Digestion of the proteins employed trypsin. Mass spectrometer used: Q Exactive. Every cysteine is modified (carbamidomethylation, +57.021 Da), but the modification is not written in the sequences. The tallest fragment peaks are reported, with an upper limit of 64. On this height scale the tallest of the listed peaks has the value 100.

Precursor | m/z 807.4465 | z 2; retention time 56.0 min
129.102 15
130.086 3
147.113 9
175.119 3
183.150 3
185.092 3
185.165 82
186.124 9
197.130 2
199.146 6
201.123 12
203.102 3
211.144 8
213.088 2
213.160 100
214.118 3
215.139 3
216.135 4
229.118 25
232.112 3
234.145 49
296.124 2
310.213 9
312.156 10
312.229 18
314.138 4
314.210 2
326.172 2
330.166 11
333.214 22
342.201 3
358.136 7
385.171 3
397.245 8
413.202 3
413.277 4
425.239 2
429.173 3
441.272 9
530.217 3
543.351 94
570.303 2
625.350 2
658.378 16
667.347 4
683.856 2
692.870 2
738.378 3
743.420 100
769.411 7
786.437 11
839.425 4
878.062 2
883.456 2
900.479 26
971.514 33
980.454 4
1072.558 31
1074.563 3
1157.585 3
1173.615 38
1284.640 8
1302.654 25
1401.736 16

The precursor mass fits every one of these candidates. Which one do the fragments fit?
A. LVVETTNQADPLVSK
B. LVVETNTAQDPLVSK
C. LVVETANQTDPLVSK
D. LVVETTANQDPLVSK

Which one? D, LVVETTANQDPLVSK.

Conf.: very likely, 90%
Fragment annotation:
y1-H2O: 129.102
y1-NH3: 130.086
y1: 147.113
PL-CO internal: 183.150
DP-CO internal: 185.092
a2: 185.165
VV internal: 199.146
VE-CO internal: 201.123
TT internal: 203.102
PL internal: 211.144
DP internal: 213.088
b2: 213.160
y2-H2O: 216.135
VE internal: 229.118
y2: 234.145
PLV internal: 310.213
VET-H2O internal: 312.156
b3: 312.229
DPL internal: 326.172
VET internal: 330.166
y3: 333.214
NQD internal: 358.136
PLVS internal: 397.245
a4: 413.277
DPLV internal: 425.239
ANQD internal: 429.173
b4: 441.272
y5: 543.351
b6-H2O: 625.350
y6: 658.378
y7-NH3: 769.411
y7: 786.437
y8-NH3: 883.456
y8: 900.479
y9: 971.514
y10: 1072.558
y11: 1173.615
y12-H2O: 1284.640
y12: 1302.654
y13: 1401.736